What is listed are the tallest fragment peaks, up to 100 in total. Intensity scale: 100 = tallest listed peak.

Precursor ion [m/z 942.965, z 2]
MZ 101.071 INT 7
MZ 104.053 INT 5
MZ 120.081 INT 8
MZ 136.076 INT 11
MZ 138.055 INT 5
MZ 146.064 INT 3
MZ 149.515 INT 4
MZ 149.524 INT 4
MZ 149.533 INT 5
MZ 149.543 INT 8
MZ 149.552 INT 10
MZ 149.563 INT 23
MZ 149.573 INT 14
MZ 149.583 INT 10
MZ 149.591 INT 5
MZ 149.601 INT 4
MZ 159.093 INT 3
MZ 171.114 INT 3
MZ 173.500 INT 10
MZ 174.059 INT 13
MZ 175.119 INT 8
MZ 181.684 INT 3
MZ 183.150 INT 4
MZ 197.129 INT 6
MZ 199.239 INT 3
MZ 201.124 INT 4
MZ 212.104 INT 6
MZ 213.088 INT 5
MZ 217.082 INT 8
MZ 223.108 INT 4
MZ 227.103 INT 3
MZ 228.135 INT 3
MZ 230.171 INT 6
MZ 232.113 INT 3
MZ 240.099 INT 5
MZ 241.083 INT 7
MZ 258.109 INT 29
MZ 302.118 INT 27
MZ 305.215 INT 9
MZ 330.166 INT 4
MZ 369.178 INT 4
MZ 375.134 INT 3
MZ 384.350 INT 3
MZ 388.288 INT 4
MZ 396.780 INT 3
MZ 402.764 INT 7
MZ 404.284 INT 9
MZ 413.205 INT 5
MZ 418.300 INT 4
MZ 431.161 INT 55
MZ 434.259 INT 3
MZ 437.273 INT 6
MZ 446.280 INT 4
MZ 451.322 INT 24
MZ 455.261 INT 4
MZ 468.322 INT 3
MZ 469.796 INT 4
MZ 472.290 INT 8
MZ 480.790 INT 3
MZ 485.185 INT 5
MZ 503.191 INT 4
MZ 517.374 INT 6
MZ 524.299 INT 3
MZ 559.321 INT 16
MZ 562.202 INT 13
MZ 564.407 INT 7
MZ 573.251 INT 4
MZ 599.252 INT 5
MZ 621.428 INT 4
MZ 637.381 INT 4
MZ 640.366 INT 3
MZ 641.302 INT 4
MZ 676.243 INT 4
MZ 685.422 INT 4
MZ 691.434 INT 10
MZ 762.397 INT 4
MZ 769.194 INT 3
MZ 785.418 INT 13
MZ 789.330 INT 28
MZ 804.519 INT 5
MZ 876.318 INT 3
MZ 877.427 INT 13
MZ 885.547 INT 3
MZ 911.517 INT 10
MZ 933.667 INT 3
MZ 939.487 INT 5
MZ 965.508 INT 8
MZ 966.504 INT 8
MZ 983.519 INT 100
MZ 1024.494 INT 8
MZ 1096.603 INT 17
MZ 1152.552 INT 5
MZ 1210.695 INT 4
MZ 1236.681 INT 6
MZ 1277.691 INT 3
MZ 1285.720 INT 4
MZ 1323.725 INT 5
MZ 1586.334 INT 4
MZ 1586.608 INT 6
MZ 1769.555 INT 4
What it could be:
1) [+42.0106]-MQEMNLLPTPESPVTR: 99%
PTMs: acetylation on the N-terminus; Formula: C80H133N21O27S2; Share of listed intensity explained: 50%; Backbone bonds with an ion: 11 of 15; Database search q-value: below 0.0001; From protein: 26S proteasome regulatory subunit 6A (Psmc3, O88685); Species: Mus musculus
Identified fragments:
mz,ion
101.071,imm. Q
104.053,imm. M
146.064,a1
174.059,b1
175.119,y1
197.129,int(PV)
201.124,int(VT)
217.082,int(ES)
227.103,int(PE)
228.135,int(NL)
240.099,int(QE-H2O)
258.109,int(QE)
302.118,b2
375.134,int(EMN)
413.205,int(ESPV)
431.161,b3
455.261,y4-NH3
472.290,y4
503.191,int(QEMN)
559.321,y5
562.202,b4
676.243,b5
785.418,y7
789.330,b6
965.508,y9-H2O
966.504,y9-H2O isotope
983.519,y9
1096.603,y10
1323.725,y12

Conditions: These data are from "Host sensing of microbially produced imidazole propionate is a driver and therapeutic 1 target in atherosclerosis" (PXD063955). This one is from Mus musculus. Digestion was done with trypsin. These are HCD spectra acquired on Orbitrap Fusion.